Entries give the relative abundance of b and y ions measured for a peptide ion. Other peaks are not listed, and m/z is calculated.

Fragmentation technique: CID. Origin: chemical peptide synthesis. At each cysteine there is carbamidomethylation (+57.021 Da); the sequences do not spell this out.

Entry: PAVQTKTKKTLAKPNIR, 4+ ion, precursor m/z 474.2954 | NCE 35
MZ 169.097 INT 5 = b2 | MZ 175.119 INT 5 = y1 | MZ 250.153 INT 10 = y4^2 | MZ 268.166 INT 3 = b3 | MZ 288.203 INT 3 = y2 | MZ 314.200 INT 1 = y5^2 | MZ 347.557 INT 1 = y9^3 | MZ 349.719 INT 2 = y6^2 | MZ 363.711 INT 2 = b7^2 | MZ 390.256 INT 2 = y10^3
MZ 396.224 INT 3 = b4 | MZ 399.584 INT 2 = b11^3 | MZ 402.246 INT 4 = y3 | MZ 406.261 INT 3 = y7^2 | MZ 423.263 INT 3 = b12^3 | MZ 423.938 INT 12 = y11^3 | MZ 427.758 INT 4 = b8^2 | MZ 456.785 INT 16 = y8^2 | MZ 466.637 INT 19 = y12^3 | MZ 491.806 INT 3 = b9^2
MZ 497.272 INT 2 = b5 | MZ 498.312 INT 1 = b14^3 | MZ 499.299 INT 34 = y4 | MZ 500.319 INT 21 = y13^3 | MZ 520.832 INT 9 = y9^2 | MZ 536.326 INT 2 = b15^3 | MZ 542.330 INT 4 = b10^2 | MZ 543.005 INT 16 = y14^3 | MZ 574.021 INT 4 = b16^3 | MZ 576.028 INT 100 = y15^3
MZ 584.880 INT 8 = y10^2 | MZ 598.872 INT 2 = b11^2 | MZ 599.707 INT 86 = y16^3 | MZ 625.367 INT 5 = b6 | MZ 627.394 INT 5 = y5 | MZ 634.390 INT 9 = b12^2 | MZ 635.404 INT 9 = y11^2 | MZ 698.431 INT 13 = y6 | MZ 699.451 INT 8 = y12^2 | MZ 749.975 INT 8 = y13^2
MZ 811.515 INT 2 = y7 | MZ 814.004 INT 1 = y14^2 | MZ 854.509 INT 1 = b8 | MZ 912.562 INT 2 = y8

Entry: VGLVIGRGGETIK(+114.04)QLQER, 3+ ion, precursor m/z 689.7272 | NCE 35
MZ 270.181 INT 14 = b3 | MZ 304.162 INT 5 = y2 | MZ 369.250 INT 10 = b4 | MZ 432.220 INT 15 = y3 | MZ 458.254 INT 20 = y6^2 | MZ 482.334 INT 6 = b5 | MZ 514.796 INT 9 = y7^2 | MZ 520.298 INT 4 = b11^2 | MZ 545.304 INT 16 = y4 | MZ 565.320 INT 8 = y8^2
MZ 576.840 INT 3 = b12^2 | MZ 629.841 INT 2 = y9^2 | MZ 658.352 INT 1 = y10^2 | MZ 673.363 INT 30 = y5 | MZ 695.456 INT 3 = b7 | MZ 697.909 INT 2 = b13^2 | MZ 761.939 INT 4 = b14^2 | MZ 764.913 INT 4 = y12^2 | MZ 793.424 INT 60 = y13^2 | MZ 809.499 INT 5 = b9
MZ 818.481 INT 11 = b15^2 | MZ 849.966 INT 100 = y14^2 | MZ 882.510 INT 9 = b16^2 | MZ 899.500 INT 47 = y15^2 | MZ 915.501 INT 21 = y6 | MZ 938.542 INT 11 = b10 | MZ 947.031 INT 10 = b17^2 | MZ 956.042 INT 7 = y16^2 | MZ 984.553 INT 12 = y17^2 | MZ 1028.585 INT 3 = y7
MZ 1039.589 INT 7 = b11 | MZ 1129.632 INT 2 = y8 | MZ 1152.674 INT 15 = b12

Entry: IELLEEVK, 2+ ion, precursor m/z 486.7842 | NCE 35
MZ 243.134 INT 48 = b2 | MZ 246.181 INT 5 = y2 | MZ 356.218 INT 12 = b3 | MZ 365.721 INT 1 = y6^2 | MZ 375.224 INT 3 = y3 | MZ 469.302 INT 6 = b4 | MZ 504.266 INT 12 = y4 | MZ 598.345 INT 2 = b5 | MZ 617.350 INT 23 = y5 | MZ 727.387 INT 3 = b6
MZ 730.435 INT 100 = y6 | MZ 826.456 INT 3 = b7 | MZ 859.477 INT 10 = y7

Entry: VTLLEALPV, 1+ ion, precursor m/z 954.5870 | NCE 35
MZ 556.334 INT 1 = b5 | MZ 627.371 INT 11 = b6 | MZ 641.387 INT 9 = y6 | MZ 740.455 INT 100 = b7 | MZ 837.508 INT 6 = b8

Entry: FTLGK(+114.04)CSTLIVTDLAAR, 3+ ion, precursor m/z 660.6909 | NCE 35
MZ 215.642 INT 2 = y4^2 | MZ 246.156 INT 14 = y2 | MZ 249.123 INT 4 = b2 | MZ 317.193 INT 15 = y3 | MZ 331.187 INT 2 = b5^2 | MZ 362.207 INT 3 = b3 | MZ 373.214 INT 7 = y7^2 | MZ 411.202 INT 2 = b6^2 | MZ 419.229 INT 2 = b4 | MZ 430.277 INT 26 = y4
MZ 454.718 INT 2 = b7^2 | MZ 486.298 INT 3 = y9^2 | MZ 505.242 INT 4 = b8^2 | MZ 536.822 INT 2 = y10^2 | MZ 545.304 INT 55 = y5 | MZ 561.784 INT 22 = b9^2 | MZ 580.338 INT 4 = y11^2 | MZ 618.326 INT 62 = b10^2 | MZ 646.352 INT 100 = y6 | MZ 667.860 INT 3 = b11^2
MZ 718.384 INT 26 = b12^2 | MZ 745.420 INT 93 = y7 | MZ 775.898 INT 24 = b13^2 | MZ 781.422 INT 4 = y13^2 | MZ 809.933 INT 8 = y14^2 | MZ 821.397 INT 8 = b6 | MZ 832.440 INT 15 = b14^2 | MZ 858.504 INT 35 = y8 | MZ 866.475 INT 23 = y15^2 | MZ 867.958 INT 23 = b15^2
MZ 903.477 INT 7 = b16^2 | MZ 908.429 INT 5 = b7 | MZ 916.999 INT 5 = y16^2 | MZ 971.588 INT 3 = y9 | MZ 1009.477 INT 5 = b8 | MZ 1072.636 INT 1 = y10 | MZ 1122.561 INT 11 = b9 | MZ 1235.645 INT 6 = b10

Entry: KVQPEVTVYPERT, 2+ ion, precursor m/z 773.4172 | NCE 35
MZ 276.167 INT 2 = y2 | MZ 341.200 INT 1 = b6^2 | MZ 356.229 INT 10 = b3 | MZ 405.209 INT 2 = y3 | MZ 441.258 INT 1 = b8^2 | MZ 482.759 INT 3 = y8^2 | MZ 502.262 INT 21 = y4 | MZ 571.316 INT 14 = b10^2 | MZ 582.325 INT 12 = b5 | MZ 595.806 INT 6 = y10^2
MZ 635.838 INT 5 = b11^2 | MZ 659.836 INT 3 = y11^2 | MZ 665.325 INT 25 = y5 | MZ 681.393 INT 9 = b6 | MZ 709.370 INT 6 = y12^2 | MZ 713.888 INT 7 = b12^2 | MZ 764.394 INT 27 = y6 | MZ 782.441 INT 6 = b7 | MZ 865.441 INT 22 = y7 | MZ 881.509 INT 8 = b8
MZ 964.510 INT 15 = y8 | MZ 1044.572 INT 10 = b9 | MZ 1093.552 INT 5 = y9 | MZ 1190.605 INT 100 = y10 | MZ 1270.668 INT 5 = b11 | MZ 1318.664 INT 9 = y11 | MZ 1417.732 INT 11 = y12

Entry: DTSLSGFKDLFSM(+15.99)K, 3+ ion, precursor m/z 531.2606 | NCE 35
MZ 217.082 INT 7 = b2 | MZ 378.683 INT 1 = y6^2 | MZ 381.180 INT 6 = y3 | MZ 417.198 INT 2 = b4 | MZ 418.711 INT 2 = b8^2 | MZ 442.731 INT 2 = y7^2 | MZ 476.225 INT 2 = b9^2 | MZ 504.230 INT 10 = b5 | MZ 516.265 INT 3 = y8^2 | MZ 544.776 INT 9 = y9^2
MZ 588.292 INT 15 = y10^2 | MZ 606.301 INT 3 = b11^2 | MZ 641.333 INT 2 = y5 | MZ 644.834 INT 17 = y11^2 | MZ 688.350 INT 100 = y12^2 | MZ 723.334 INT 3 = b13^2 | MZ 738.874 INT 8 = y13^2 | MZ 756.360 INT 3 = y6 | MZ 951.442 INT 1 = b9

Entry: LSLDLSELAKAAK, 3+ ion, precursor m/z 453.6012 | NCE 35
MZ 201.123 INT 15 = b2 | MZ 289.187 INT 1 = y3 | MZ 301.205 INT 2 = y6^2 | MZ 365.727 INT 3 = y7^2 | MZ 409.243 INT 8 = y8^2 | MZ 417.282 INT 2 = y4 | MZ 429.234 INT 3 = b4 | MZ 465.785 INT 12 = y9^2 | MZ 488.319 INT 3 = y5 | MZ 523.298 INT 23 = y10^2
MZ 571.327 INT 1 = b11^2 | MZ 579.840 INT 100 = y11^2 | MZ 601.403 INT 3 = y6 | MZ 606.845 INT 1 = b12^2 | MZ 623.356 INT 50 = y12^2 | MZ 629.350 INT 18 = b6

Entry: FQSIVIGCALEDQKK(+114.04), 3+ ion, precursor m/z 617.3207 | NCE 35
MZ 259.158 INT 5 = y3^2 | MZ 261.156 INT 1 = y1 | MZ 276.134 INT 10 = b2 | MZ 363.166 INT 2 = b3 | MZ 389.251 INT 2 = y2 | MZ 437.735 INT 2 = y6^2 | MZ 476.250 INT 1 = b4 | MZ 517.309 INT 4 = y3 | MZ 553.269 INT 1 = y8^2 | MZ 575.319 INT 1 = b5
MZ 581.780 INT 6 = y9^2 | MZ 632.336 INT 4 = y4 | MZ 638.322 INT 8 = y10^2 | MZ 688.403 INT 16 = b6 | MZ 744.398 INT 8 = y12^2 | MZ 745.424 INT 5 = b7 | MZ 761.379 INT 7 = y5 | MZ 787.914 INT 100 = y13^2 | MZ 851.943 INT 3 = y14^2 | MZ 874.463 INT 3 = y6
MZ 945.500 INT 1 = y7 | MZ 976.492 INT 1 = b9 | MZ 1162.552 INT 1 = y9

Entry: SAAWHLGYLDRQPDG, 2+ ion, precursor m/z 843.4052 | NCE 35
MZ 288.119 INT 6 = y3 | MZ 362.182 INT 2 = b7^2 | MZ 416.193 INT 5 = b4 | MZ 482.230 INT 1 = y8^2 | MZ 553.252 INT 19 = b5 | MZ 557.769 INT 2 = b10^2 | MZ 567.283 INT 3 = y10^2 | MZ 572.279 INT 28 = y5 | MZ 635.812 INT 33 = y11^2 | MZ 666.336 INT 42 = b6
MZ 687.306 INT 19 = y6 | MZ 699.849 INT 49 = b12^2 | MZ 723.357 INT 15 = b7 | MZ 728.852 INT 22 = y12^2 | MZ 748.376 INT 46 = b13^2 | MZ 764.371 INT 14 = y13^2 | MZ 799.889 INT 14 = y14^2 | MZ 800.390 INT 30 = y7 | MZ 805.889 INT 100 = b14^2 | MZ 886.421 INT 13 = b8
MZ 963.453 INT 17 = y8 | MZ 999.505 INT 12 = b9 | MZ 1020.474 INT 93 = y9 | MZ 1114.532 INT 21 = b10 | MZ 1133.559 INT 47 = y10 | MZ 1270.633 INT 28 = b11 | MZ 1398.691 INT 20 = b12 | MZ 1456.697 INT 2 = y12

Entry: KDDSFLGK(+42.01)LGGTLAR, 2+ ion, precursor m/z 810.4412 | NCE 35
MZ 244.129 INT 5 = b2 | MZ 246.156 INT 4 = y2 | MZ 359.240 INT 13 = y3 | MZ 382.185 INT 1 = b7^2 | MZ 429.264 INT 14 = y8^2 | MZ 446.188 INT 11 = b4 | MZ 457.775 INT 8 = y9^2 | MZ 460.288 INT 6 = y4 | MZ 467.237 INT 4 = b8^2 | MZ 514.317 INT 9 = y10^2
MZ 517.309 INT 18 = y5 | MZ 523.779 INT 7 = b9^2 | MZ 552.290 INT 16 = b10^2 | MZ 574.331 INT 71 = y6 | MZ 587.851 INT 12 = y11^2 | MZ 593.257 INT 19 = b5 | MZ 631.367 INT 9 = y12^2 | MZ 687.415 INT 65 = y7 | MZ 687.867 INT 51 = b13^2 | MZ 706.341 INT 47 = b6
MZ 723.385 INT 25 = b14^2 | MZ 746.394 INT 67 = y14^2 | MZ 763.362 INT 14 = b7 | MZ 857.520 INT 22 = y8 | MZ 914.542 INT 100 = y9 | MZ 933.468 INT 28 = b8 | MZ 1027.626 INT 74 = y10 | MZ 1046.552 INT 36 = b9 | MZ 1103.573 INT 18 = b10 | MZ 1160.595 INT 4 = b11
MZ 1174.694 INT 23 = y11 | MZ 1261.726 INT 45 = y12 | MZ 1374.726 INT 18 = b13 | MZ 1376.753 INT 18 = y13 | MZ 1445.763 INT 20 = b14 | MZ 1491.780 INT 24 = y14

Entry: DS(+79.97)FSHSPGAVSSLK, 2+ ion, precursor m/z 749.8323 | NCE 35
MZ 331.198 INT 1 = y7^2 | MZ 347.229 INT 6 = y3 | MZ 419.642 INT 1 = b7^2 | MZ 423.240 INT 4 = y9^2 | MZ 434.261 INT 11 = y4 | MZ 491.769 INT 7 = y10^2 | MZ 517.133 INT 10 = b4 | MZ 533.329 INT 9 = y5 | MZ 535.285 INT 1 = y11^2 | MZ 576.721 INT 17 = b11^2
MZ 604.366 INT 8 = y6 | MZ 620.238 INT 3 = b12^2 | MZ 654.192 INT 6 = b5 | MZ 661.388 INT 2 = y7 | MZ 676.780 INT 7 = b13^2 | MZ 692.319 INT 100 = y13^2 | MZ 741.224 INT 54 = b6 | MZ 758.441 INT 17 = y8 | MZ 838.277 INT 2 = b7 | MZ 845.473 INT 15 = y9
MZ 895.298 INT 3 = b8 | MZ 966.335 INT 4 = b9 | MZ 982.532 INT 4 = y10 | MZ 1065.404 INT 4 = b10 | MZ 1069.564 INT 2 = y11 | MZ 1152.436 INT 5 = b11 | MZ 1239.468 INT 1 = b12 | MZ 1352.552 INT 5 = b13

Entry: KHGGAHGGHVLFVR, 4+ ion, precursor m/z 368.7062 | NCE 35
MZ 175.119 INT 2 = y1 | MZ 267.674 INT 2 = y4^2 | MZ 274.187 INT 2 = y2 | MZ 280.472 INT 2 = b9^3 | MZ 294.654 INT 2 = b6^2 | MZ 295.508 INT 1 = y8^3 | MZ 313.495 INT 2 = b10^3 | MZ 317.208 INT 2 = y5^2 | MZ 341.195 INT 8 = y9^3 | MZ 351.675 INT 7 = b8^2
MZ 385.737 INT 2 = y6^2 | MZ 402.888 INT 9 = y12^3 | MZ 414.248 INT 2 = y7^2 | MZ 420.205 INT 11 = b9^2 | MZ 421.256 INT 20 = y3 | MZ 442.759 INT 5 = y8^2 | MZ 448.574 INT 100 = y13^3 | MZ 469.739 INT 7 = b10^2 | MZ 534.340 INT 7 = y4 | MZ 603.828 INT 2 = y12^2
MZ 633.408 INT 1 = y5

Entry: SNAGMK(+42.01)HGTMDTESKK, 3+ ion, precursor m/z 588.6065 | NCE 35
MZ 202.082 INT 9 = b2 | MZ 273.119 INT 5 = b3 | MZ 296.669 INT 2 = y5^2 | MZ 354.182 INT 3 = y6^2 | MZ 362.240 INT 3 = y3 | MZ 419.702 INT 1 = y7^2 | MZ 461.181 INT 3 = b5 | MZ 463.711 INT 3 = b9^2 | MZ 470.226 INT 2 = y8^2 | MZ 491.282 INT 4 = y4
MZ 498.737 INT 4 = y9^2 | MZ 529.231 INT 3 = b10^2 | MZ 567.266 INT 11 = y10^2 | MZ 592.330 INT 1 = y5 | MZ 637.269 INT 1 = b12^2 | MZ 652.319 INT 27 = y11^2 | MZ 707.357 INT 7 = y6 | MZ 717.839 INT 18 = y12^2 | MZ 746.350 INT 75 = y13^2 | MZ 768.346 INT 1 = b7
MZ 781.869 INT 100 = y14^2 | MZ 809.353 INT 2 = b15^2 | MZ 838.398 INT 6 = y7